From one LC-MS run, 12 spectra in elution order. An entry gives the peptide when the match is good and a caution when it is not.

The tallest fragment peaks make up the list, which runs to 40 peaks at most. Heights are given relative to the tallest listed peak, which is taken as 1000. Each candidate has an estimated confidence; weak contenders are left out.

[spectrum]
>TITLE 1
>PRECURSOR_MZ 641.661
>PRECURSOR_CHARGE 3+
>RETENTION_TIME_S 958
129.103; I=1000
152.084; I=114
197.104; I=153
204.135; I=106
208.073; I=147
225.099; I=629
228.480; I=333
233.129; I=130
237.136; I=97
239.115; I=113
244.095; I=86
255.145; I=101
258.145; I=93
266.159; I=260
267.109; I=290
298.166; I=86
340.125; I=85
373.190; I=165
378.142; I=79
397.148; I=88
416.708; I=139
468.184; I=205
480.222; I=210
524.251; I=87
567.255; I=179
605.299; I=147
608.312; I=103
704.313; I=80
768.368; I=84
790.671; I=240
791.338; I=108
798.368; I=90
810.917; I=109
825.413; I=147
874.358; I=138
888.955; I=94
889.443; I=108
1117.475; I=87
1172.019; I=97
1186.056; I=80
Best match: unknown
Neutral mass: 1921.961 Da

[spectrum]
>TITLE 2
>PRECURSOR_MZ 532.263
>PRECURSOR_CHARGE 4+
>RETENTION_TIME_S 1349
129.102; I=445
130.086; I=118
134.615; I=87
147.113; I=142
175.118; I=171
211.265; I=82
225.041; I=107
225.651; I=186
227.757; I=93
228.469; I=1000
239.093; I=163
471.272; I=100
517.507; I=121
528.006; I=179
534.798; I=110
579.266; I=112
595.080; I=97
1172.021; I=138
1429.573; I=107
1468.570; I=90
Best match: no peptide assigned
Neutral mass: 2125.023 Da

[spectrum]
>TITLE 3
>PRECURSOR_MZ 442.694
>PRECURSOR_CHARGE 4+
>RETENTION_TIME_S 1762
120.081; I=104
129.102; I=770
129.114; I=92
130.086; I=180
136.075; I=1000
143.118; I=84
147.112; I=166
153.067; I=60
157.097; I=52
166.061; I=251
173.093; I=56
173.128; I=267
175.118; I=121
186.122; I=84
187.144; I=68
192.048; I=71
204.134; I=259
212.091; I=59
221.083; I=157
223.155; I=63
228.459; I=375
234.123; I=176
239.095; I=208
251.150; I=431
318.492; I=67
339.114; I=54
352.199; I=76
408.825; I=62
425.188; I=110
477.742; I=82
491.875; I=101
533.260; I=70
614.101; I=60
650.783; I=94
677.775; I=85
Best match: unassigned
Neutral mass: 1766.747 Da

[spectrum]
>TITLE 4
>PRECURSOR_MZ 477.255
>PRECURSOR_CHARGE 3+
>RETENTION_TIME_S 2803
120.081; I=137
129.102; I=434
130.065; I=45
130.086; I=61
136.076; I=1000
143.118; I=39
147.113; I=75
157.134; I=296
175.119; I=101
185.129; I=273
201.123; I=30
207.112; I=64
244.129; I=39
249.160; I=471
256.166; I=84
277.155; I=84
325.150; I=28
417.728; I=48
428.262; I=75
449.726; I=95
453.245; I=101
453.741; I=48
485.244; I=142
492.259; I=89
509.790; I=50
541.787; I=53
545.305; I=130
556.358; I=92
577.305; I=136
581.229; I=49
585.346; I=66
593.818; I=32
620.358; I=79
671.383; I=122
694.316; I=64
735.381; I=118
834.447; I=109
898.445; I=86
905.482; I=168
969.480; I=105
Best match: no confident match
Neutral mass: 1428.743 Da

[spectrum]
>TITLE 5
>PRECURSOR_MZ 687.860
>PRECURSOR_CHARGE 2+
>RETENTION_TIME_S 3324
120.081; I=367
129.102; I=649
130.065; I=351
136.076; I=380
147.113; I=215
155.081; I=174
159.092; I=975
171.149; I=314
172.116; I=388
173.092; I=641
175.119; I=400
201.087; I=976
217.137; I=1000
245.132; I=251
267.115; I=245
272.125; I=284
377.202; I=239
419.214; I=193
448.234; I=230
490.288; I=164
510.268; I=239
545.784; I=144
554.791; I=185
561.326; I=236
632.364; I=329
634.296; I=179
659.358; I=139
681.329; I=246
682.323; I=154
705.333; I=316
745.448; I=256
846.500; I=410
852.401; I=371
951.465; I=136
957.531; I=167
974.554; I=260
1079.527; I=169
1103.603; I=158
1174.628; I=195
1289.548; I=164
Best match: none found
Neutral mass: 1373.705 Da

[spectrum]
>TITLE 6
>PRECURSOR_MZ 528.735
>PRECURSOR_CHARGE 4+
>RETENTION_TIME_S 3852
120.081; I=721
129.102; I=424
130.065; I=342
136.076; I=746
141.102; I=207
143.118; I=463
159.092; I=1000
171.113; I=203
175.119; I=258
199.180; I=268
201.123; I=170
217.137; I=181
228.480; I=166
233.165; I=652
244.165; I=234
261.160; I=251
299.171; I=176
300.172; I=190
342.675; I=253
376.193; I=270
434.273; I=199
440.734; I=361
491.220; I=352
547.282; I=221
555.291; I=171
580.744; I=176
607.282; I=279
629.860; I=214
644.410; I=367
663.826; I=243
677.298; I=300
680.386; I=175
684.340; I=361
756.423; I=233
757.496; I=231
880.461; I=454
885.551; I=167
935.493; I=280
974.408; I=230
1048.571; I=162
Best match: unassigned
Neutral mass: 2110.911 Da

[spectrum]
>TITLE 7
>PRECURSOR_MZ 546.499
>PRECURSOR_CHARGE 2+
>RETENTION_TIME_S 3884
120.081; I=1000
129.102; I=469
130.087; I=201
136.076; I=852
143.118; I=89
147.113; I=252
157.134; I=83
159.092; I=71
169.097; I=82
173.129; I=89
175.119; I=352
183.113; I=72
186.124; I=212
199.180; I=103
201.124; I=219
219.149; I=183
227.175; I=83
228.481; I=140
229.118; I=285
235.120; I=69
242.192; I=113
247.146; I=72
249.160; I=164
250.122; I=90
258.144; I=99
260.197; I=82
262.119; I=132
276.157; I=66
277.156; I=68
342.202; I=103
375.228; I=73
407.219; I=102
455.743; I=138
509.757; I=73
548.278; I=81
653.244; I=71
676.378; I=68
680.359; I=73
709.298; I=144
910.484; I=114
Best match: unassigned
Neutral mass: 1090.983 Da

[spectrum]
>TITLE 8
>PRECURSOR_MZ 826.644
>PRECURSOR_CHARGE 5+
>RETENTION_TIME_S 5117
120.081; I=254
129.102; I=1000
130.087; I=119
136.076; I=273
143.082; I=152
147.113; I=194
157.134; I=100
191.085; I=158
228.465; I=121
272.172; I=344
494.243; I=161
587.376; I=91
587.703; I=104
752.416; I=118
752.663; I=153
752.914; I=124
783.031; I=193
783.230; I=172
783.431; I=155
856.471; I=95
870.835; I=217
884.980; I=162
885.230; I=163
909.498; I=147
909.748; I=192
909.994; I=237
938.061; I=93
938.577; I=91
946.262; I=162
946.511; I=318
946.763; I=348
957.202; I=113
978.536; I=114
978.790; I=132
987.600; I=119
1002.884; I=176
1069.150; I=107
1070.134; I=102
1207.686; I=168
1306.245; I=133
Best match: no peptide assigned
Neutral mass: 4128.184 Da

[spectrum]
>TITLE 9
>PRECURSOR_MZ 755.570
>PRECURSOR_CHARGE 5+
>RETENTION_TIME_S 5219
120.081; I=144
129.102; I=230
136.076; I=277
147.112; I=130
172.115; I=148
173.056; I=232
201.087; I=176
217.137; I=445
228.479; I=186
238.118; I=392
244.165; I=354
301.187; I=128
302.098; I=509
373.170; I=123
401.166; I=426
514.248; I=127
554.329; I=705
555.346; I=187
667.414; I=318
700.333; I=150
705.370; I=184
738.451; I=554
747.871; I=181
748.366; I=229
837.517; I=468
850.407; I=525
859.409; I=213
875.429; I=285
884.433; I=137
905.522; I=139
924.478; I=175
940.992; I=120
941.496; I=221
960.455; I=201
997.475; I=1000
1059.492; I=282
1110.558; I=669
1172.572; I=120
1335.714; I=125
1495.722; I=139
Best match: none found
Neutral mass: 3772.814 Da
Seems to contain ions of: QTSAILQQHYGGDIPASVAELVALPGVGPK [z=4] - 147.112 y(1), 244.165 y(2), 301.187 y(3), 554.329 y(6), 667.414 y(7), 738.451 y(8), 837.517 y(9)

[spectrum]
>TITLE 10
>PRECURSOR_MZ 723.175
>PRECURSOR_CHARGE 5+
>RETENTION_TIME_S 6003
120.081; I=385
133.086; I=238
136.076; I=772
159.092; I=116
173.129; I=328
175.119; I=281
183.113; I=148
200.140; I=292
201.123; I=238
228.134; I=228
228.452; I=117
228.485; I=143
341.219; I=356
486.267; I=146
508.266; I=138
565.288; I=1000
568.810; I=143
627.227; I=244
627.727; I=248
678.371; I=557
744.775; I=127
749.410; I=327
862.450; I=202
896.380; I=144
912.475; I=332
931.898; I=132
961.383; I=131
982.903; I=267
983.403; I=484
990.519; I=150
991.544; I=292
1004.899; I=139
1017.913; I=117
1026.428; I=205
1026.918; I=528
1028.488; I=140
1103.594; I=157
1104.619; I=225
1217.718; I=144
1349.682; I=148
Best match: no peptide assigned
Neutral mass: 3610.839 Da

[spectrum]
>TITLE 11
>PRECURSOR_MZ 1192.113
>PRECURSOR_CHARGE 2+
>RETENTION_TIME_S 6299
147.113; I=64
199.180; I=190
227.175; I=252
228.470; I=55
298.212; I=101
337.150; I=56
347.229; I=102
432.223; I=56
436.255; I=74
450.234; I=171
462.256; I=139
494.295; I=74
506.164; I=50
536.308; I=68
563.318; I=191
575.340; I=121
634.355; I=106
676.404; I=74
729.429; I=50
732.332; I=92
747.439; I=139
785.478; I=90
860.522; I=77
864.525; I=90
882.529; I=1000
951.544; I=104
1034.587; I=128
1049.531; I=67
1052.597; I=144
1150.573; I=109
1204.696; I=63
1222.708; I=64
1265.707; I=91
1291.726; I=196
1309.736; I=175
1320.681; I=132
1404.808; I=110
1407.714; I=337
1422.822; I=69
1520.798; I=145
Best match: unknown
Neutral mass: 2382.211 Da

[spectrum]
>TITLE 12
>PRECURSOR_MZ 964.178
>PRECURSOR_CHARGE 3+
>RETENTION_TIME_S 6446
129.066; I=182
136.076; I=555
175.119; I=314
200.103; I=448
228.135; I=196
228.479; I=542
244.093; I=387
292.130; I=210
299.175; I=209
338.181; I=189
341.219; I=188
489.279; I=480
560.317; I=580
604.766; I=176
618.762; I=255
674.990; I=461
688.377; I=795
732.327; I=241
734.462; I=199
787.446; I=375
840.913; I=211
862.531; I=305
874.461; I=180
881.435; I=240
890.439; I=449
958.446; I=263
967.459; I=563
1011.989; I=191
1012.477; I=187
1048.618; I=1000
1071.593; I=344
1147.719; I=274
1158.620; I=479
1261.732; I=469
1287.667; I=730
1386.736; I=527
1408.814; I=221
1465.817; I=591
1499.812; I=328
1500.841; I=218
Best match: not identified
Neutral mass: 2889.512 Da

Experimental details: Sample species: Homo sapiens. The sample: strain: HEK-293T; material: nuclear extract; extract: mNeonGreen-Trap immunoprecipitation. Digestion enzyme: trypsin. MS2 spectra: HCD, acquired on Orbitrap Exploris 480.